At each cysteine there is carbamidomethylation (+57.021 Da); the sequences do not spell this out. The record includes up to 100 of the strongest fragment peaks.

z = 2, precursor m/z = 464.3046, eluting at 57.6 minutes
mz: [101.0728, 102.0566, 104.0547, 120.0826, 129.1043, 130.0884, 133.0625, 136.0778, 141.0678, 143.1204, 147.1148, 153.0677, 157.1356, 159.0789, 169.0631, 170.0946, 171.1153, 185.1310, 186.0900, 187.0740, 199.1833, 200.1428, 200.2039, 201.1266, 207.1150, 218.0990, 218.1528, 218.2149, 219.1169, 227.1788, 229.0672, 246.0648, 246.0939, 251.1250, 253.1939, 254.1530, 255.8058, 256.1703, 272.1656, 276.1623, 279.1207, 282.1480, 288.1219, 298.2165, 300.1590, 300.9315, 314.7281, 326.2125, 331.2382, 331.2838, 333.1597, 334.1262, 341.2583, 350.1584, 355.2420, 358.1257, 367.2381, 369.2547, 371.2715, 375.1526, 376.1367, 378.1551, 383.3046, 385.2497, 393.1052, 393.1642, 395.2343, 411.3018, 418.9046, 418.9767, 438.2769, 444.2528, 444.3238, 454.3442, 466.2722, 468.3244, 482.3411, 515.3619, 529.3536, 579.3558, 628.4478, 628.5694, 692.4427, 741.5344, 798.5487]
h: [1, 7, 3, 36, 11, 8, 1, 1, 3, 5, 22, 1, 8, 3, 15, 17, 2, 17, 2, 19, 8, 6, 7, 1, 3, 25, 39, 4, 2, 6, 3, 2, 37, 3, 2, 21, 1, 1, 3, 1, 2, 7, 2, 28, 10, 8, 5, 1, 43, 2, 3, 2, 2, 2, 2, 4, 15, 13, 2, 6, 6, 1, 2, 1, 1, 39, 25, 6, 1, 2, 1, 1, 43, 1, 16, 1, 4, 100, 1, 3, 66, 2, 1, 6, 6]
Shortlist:
1. EGILAILAK: 99%
Modified residues: none; Formula: C43H78N10O12; Theoretical neutral mass: 926.5801 Da; Precursor mass error: +15.7 ppm; Bonds covered: 8 of 8; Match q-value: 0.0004; Observed mass: 926.595 Da
Fragment ions: 147.1148 (y1 +K), 218.1528 (y2 +A), 331.2382 (y3 +L), 444.3238 (y4 +I), 515.3619 (y5 +A), 628.4478 (y6 +L), 314.7281 (y6^2), 741.5344 (y7 +I), 371.2715 (y7^2), 798.5487 (y8 +G), 187.0740 (b2 +EG), 300.1590 (b3 +I), 129.1043 (y1-18), 130.0884 (y1-17), 200.1428 (y2-18), 201.1266 (y2-17), 169.0631 (b2-18), 282.1480 (b3-18), 395.2343 (b4-18), 466.2722 (b5-18), 579.3558 (b6-18), 692.4427 (b7-18), 102.0566 (a1), 159.0789 (a2), 272.1656 (a3), 143.1204 (internal-GI-28), 157.1356 (internal-LA-28), 171.1153 (internal-GI), 185.1310 (internal-LA), 199.1833 (internal-IL-28), 227.1788 (internal-IL), 298.2165 (internal-ILA), 369.2547 (internal-AILA), 411.3018 (internal-ILAI)

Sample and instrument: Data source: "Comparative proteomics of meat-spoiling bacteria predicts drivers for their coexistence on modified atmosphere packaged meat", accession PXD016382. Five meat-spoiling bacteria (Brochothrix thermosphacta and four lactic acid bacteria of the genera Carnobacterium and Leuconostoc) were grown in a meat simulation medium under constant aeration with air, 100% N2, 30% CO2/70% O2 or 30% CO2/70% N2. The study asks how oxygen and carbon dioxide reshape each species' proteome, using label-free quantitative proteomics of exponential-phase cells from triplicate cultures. Cleavage enzyme: trypsin. Fragment spectra were generated by HCD and measured on Q Exactive HF-X.